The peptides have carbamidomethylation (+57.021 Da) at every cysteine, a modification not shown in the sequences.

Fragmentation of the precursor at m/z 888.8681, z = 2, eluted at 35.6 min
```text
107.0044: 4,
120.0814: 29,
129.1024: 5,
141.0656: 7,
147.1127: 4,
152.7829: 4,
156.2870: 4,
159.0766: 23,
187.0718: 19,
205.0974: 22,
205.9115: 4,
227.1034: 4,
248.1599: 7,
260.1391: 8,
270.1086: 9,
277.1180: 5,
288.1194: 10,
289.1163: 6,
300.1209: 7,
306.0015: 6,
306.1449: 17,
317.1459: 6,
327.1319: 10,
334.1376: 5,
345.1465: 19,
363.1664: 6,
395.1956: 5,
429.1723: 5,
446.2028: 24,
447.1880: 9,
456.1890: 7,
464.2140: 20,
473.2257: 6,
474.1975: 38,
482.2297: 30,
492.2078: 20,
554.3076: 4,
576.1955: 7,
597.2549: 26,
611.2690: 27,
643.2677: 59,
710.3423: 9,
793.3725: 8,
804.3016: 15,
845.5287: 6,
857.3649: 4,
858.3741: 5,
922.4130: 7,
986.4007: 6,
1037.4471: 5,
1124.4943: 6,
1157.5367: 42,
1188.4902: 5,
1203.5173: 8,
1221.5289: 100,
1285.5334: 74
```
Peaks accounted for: 147.11 y1; 248.16 y2; 395.20 y3; 482.23 y4; 597.25 y5; 710.34 y6; 857.36 y7; 1188.49 y10; 1285.53 y11; 643.27 y11²⁺; 205.10 b2; 306.14 b3; 363.17 b4; 492.21 b5; 129.10 y1-H2O; 464.21 y4-H2O; 793.37 y7-CH4SO; 922.41 y8-CH4SO; 1037.45 y9-CH4SO; 1221.53 y11-CH4SO; 611.27 y11-CH4SO²⁺; 474.20 b5-H2O; 141.07 int GT-H2O; 159.08 int GT; 187.07 int GE; 227.10 int EP; 270.11 int TGE-H2O; 288.12 int TGE; 300.12 int PSD; 576.20 int PSDEM[Oxidation]; 120.08 Imm-F
Candidates, best first: {"FGTGEPSDEM[Oxidation]IDSM[Oxidation]TK": "99%"}
Elemental formula: C72H113N17O31S2
Error: -0.8 ppm
Matched intensity: 73%
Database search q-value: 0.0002
Source protein: 4-hydroxybutyrate dehydrogenase (4-hydroxybutanoate:NAD+ oxidoreductase) (4hbD, Q185L3)
Taxon: Clostridioides difficile

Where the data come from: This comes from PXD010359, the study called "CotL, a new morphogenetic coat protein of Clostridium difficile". Species: Clostridioides difficile 630. Sample details: strain: 630; material: spores; extract: total spore proteins, urea 8 M. Peptides were generated by digestion with trypsin. Tandem mass spectra were obtained on Q Exactive HF by means of HCD fragmentation.